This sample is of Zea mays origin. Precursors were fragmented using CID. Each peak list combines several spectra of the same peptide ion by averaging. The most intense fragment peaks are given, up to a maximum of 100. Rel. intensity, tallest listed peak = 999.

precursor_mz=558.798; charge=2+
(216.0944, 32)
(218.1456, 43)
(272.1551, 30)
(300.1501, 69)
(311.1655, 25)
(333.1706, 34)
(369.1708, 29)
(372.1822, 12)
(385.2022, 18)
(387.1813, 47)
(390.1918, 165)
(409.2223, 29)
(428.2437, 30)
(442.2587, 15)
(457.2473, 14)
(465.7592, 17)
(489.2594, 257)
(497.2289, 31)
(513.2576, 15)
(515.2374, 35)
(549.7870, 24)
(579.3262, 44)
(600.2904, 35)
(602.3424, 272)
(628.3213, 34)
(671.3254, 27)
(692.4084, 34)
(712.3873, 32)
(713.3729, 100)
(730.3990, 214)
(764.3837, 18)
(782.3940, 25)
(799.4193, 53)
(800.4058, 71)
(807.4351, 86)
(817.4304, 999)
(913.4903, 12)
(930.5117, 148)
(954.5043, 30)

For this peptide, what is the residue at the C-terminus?
Lysine (K).

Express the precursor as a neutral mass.
Take the m/z, subtract 1.00728, multiply what remains by 2, and you get 1115.581 Da.

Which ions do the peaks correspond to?
- 216.0944: int(SQ)
- 218.1456: y2+
- 272.1551: a3+
- 300.1501: b3+
- 333.1706: y3+
- 369.1708: b4-H2O+
- 372.1822: y4-H2O+
- 385.2022: int(IVGD)
- 387.1813: b4+
- 390.1918: y4+
- 409.2223: y8++
- 428.2437: int(SQIV)
- 442.2587: int(ISQI)
- 457.2473: y9-NH3++
- 465.7592: y9++
- 489.2594: y5+
- 497.2289: b5-H2O+
- 515.2374: b5+
- 549.7870: p-H2O++
- 602.3424: y6+
- 628.3213: b6+
- 712.3873: y7-H2O+
- 713.3729: y7-NH3+
- 730.3990: y7+
- 799.4193: y8-H2O+
- 800.4058: y8-NH3+
- 817.4304: y8+
- 913.4903: y9-NH3+
- 930.5117: y9+

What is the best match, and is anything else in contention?
DAISQIVGDAK, probability 0.99

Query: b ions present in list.
b3, b4, b5 and b6.

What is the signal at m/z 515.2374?
mz=515.2374; ion=b5+; description=the first 5 residues (DAISQ), charge 1+

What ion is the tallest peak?
m/z 817.4304 is assigned as y8+, that is, the last 8 residues (SQIVGDAK), charge 1+.